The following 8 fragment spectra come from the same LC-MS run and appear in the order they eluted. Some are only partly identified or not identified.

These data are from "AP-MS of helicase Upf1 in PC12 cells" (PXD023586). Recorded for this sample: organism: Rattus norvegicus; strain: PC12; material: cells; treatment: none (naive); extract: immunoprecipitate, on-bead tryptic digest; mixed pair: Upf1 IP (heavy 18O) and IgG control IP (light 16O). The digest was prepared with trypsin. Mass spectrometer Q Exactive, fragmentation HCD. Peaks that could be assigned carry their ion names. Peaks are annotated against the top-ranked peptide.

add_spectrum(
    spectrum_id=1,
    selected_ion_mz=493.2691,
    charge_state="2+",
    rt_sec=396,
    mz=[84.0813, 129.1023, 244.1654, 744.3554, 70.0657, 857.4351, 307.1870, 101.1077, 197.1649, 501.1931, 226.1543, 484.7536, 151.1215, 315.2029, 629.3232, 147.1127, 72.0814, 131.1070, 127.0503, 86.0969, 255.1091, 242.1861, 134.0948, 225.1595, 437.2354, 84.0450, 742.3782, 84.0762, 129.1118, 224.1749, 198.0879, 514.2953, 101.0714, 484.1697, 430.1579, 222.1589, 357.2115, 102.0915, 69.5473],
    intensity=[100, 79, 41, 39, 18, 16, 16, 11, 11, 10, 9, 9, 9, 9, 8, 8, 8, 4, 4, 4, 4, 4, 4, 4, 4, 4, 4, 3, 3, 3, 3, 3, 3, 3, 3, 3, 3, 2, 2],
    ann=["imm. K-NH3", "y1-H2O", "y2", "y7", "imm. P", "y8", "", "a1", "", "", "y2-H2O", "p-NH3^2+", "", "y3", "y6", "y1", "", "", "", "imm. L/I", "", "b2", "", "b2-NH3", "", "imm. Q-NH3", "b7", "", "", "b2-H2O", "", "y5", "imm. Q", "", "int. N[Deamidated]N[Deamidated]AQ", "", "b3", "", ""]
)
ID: KLN[Deamidated]N[Deamidated]AQAPK
ID confidence: very likely
Other candidates: KLN[Deamidated]NAQ[Deamidated]APK (long shot)
Mass error: -0.4 ppm | Backbone bonds with an ion: 7 of 8 | Measured neutral mass: 984.524 Da

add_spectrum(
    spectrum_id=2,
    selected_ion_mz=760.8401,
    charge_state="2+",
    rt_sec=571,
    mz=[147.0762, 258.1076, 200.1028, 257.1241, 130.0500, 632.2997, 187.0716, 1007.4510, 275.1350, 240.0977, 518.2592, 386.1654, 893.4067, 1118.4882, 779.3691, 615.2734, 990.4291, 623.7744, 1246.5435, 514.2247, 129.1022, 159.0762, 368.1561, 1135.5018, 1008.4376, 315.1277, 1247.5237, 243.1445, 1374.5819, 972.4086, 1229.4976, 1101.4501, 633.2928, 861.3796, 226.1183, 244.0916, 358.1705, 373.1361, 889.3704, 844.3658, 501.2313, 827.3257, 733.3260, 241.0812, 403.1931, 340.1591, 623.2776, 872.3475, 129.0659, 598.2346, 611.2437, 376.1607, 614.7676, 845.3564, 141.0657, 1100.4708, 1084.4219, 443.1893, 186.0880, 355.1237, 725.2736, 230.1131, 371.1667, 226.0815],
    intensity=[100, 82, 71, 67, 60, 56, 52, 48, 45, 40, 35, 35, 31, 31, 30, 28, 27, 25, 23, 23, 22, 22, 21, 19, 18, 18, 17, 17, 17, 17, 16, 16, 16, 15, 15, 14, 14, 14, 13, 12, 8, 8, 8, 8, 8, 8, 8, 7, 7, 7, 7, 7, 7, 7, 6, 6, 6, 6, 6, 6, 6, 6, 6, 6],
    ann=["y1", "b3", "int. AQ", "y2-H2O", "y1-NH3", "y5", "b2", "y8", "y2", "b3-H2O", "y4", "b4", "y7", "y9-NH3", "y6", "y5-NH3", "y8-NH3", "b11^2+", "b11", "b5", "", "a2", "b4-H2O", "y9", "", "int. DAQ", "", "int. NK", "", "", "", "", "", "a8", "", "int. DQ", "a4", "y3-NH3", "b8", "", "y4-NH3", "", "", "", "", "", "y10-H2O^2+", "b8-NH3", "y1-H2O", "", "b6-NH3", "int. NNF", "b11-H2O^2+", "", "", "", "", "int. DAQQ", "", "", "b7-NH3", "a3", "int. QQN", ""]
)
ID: ADAQQNNFNKDQQ
ID confidence: near certain
Mass error: +0.3 ppm | Backbone bonds with an ion: 10 of 12 | Measured neutral mass: 1519.666 Da

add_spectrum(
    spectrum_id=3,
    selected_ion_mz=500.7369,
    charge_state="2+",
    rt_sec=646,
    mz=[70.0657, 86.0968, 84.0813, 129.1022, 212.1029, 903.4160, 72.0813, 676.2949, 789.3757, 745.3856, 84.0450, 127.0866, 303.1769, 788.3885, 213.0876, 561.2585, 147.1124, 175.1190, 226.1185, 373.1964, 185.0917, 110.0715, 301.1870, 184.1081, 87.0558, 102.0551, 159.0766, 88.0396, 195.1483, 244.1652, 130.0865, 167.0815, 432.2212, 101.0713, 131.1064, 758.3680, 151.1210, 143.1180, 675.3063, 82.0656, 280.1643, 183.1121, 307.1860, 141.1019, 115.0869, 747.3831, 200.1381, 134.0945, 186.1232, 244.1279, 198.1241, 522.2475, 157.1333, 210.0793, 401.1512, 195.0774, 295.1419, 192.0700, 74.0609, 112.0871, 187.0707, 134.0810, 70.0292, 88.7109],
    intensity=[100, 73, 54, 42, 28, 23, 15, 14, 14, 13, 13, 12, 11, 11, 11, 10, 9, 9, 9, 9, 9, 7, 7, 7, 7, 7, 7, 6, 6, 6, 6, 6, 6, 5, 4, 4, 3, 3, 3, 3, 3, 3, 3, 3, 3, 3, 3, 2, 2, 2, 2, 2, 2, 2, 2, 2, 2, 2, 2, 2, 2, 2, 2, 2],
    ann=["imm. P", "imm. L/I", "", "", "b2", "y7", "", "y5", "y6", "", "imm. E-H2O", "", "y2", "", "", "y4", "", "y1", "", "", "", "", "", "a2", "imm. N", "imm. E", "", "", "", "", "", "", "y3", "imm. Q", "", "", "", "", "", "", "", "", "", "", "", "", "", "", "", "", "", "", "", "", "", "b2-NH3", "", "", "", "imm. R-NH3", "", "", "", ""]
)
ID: PNLN[Deamidated]EEQR
ID confidence: very likely
Mass error: -2.9 ppm | Backbone bonds with an ion: 7 of 7 | Measured neutral mass: 999.459 Da

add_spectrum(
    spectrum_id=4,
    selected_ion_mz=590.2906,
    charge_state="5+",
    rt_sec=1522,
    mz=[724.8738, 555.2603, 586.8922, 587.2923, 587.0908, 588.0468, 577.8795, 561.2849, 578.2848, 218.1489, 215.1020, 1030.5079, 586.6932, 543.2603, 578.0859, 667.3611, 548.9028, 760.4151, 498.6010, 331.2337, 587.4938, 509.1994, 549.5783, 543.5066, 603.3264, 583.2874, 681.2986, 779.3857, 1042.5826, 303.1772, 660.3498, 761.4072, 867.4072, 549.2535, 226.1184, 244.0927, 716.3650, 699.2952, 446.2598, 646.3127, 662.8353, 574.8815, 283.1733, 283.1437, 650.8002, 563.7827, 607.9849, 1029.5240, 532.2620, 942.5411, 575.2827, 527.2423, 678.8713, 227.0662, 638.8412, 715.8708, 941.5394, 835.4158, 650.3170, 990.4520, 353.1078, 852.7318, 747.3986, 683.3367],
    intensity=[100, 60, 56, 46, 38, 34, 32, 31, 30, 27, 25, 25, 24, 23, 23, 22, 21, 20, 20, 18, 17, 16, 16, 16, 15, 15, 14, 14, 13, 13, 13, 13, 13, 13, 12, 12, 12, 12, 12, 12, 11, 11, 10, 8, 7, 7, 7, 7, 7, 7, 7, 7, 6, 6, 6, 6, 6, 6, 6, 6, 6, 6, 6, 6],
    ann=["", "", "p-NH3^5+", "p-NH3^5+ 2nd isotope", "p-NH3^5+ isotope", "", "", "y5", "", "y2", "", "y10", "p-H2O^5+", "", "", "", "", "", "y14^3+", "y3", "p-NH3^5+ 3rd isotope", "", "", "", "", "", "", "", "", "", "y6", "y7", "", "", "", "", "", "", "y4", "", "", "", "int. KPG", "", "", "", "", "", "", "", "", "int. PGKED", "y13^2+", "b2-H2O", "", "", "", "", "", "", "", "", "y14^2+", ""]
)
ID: EDNNKPGKEDGNGVHVVKPGDTVN[Deamidated]DIAK
ID confidence: very likely
Mass error: -5.2 ppm | Backbone bonds with an ion: 9 of 27 | Measured neutral mass: 2946.417 Da

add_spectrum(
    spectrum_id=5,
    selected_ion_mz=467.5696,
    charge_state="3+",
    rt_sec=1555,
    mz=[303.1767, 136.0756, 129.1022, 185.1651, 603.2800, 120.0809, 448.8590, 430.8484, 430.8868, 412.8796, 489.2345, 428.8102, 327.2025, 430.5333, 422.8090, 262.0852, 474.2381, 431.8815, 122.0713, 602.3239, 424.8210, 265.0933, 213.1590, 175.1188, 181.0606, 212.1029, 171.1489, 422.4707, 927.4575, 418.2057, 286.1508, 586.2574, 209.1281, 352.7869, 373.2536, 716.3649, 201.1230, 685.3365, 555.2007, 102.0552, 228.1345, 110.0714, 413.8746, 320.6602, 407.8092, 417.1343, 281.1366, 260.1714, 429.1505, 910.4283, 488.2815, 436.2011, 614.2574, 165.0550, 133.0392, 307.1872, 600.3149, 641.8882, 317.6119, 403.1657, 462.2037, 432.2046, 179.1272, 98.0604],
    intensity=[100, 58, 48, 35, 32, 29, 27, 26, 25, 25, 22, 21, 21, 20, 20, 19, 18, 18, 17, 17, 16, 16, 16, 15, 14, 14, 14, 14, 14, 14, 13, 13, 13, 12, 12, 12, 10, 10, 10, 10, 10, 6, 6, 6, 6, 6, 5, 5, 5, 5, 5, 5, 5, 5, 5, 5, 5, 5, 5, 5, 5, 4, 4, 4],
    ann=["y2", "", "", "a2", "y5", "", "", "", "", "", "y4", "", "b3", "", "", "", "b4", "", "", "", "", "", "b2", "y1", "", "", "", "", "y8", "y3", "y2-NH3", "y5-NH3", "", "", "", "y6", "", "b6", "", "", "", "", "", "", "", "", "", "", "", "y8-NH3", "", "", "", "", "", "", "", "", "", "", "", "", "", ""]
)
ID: VLNM[Oxidation]PNLNADQR
ID confidence: near certain
Mass error: -0.6 ppm | Backbone bonds with an ion: 9 of 11 | Measured neutral mass: 1399.687 Da

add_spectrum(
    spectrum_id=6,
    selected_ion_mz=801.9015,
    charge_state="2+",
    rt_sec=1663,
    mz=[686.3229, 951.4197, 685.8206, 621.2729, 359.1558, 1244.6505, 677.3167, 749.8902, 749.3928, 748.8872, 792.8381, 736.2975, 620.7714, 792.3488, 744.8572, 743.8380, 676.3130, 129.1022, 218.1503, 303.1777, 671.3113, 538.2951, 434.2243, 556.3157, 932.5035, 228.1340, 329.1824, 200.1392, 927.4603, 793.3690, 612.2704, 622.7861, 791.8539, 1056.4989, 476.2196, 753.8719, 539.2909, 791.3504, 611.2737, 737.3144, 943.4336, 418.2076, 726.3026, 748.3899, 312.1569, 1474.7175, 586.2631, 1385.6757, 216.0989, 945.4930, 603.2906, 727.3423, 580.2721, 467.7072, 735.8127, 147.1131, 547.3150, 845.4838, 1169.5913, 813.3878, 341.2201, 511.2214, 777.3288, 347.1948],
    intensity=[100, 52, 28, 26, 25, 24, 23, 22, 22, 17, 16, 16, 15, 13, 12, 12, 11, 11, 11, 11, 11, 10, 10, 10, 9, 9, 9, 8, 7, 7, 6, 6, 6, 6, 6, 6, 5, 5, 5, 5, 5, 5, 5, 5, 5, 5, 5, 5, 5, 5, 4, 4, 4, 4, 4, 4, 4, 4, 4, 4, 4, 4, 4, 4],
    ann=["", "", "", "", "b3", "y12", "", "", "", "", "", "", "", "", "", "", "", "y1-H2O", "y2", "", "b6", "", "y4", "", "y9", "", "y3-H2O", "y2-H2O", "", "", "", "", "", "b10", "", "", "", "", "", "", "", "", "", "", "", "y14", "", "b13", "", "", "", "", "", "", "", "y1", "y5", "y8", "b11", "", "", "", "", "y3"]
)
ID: KDDPSQSANLLSEAK
ID confidence: near certain
Mass error: -0.8 ppm | Backbone bonds with an ion: 9 of 14 | Measured neutral mass: 1601.788 Da

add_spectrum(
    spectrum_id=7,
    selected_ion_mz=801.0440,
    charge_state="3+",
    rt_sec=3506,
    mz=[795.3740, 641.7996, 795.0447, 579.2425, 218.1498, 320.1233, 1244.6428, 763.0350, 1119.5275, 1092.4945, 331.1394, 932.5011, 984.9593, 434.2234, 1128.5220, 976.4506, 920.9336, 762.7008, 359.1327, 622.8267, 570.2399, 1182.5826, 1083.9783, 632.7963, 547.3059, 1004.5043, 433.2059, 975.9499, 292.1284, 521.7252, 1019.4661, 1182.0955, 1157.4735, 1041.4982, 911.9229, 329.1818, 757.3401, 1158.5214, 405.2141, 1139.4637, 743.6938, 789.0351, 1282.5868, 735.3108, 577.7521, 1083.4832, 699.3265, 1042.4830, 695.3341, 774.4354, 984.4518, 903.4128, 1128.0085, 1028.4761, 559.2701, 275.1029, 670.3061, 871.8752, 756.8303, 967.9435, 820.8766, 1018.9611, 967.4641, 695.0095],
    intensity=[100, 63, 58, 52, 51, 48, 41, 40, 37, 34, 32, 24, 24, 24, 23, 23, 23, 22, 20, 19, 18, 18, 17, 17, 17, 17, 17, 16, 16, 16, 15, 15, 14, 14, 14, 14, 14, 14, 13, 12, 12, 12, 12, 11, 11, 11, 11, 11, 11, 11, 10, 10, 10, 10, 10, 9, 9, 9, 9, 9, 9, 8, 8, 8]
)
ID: no reliable match
Measured neutral mass: 2400.110 Da

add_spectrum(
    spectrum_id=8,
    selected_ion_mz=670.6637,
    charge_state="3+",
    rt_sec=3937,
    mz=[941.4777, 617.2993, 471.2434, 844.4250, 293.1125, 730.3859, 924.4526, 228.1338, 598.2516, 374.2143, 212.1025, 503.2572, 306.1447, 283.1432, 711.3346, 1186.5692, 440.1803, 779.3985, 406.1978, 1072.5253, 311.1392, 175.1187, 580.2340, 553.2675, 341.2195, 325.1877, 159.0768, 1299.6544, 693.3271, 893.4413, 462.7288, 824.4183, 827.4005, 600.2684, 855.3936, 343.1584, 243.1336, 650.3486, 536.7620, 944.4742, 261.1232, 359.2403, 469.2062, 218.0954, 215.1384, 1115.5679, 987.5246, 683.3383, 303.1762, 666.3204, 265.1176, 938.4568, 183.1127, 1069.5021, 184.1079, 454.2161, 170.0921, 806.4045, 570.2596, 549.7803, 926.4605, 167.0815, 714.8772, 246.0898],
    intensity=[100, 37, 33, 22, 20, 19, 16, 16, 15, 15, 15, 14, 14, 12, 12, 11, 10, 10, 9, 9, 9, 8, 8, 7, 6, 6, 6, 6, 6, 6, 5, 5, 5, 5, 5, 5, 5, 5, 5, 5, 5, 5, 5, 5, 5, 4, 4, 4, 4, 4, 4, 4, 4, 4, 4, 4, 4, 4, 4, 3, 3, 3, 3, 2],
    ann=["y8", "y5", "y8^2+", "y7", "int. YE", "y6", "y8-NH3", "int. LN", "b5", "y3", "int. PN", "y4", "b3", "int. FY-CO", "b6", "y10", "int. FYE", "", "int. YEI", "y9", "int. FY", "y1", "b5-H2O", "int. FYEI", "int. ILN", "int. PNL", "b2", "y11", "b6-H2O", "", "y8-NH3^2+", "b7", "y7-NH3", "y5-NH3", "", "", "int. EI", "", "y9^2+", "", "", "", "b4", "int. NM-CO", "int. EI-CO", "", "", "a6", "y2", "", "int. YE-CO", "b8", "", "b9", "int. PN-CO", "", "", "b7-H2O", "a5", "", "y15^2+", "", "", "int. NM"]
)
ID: SAFYEILNMPNLNEAQR
ID confidence: near certain
Mass error: +0.8 ppm | Backbone bonds with an ion: 15 of 16 | Measured neutral mass: 2008.969 Da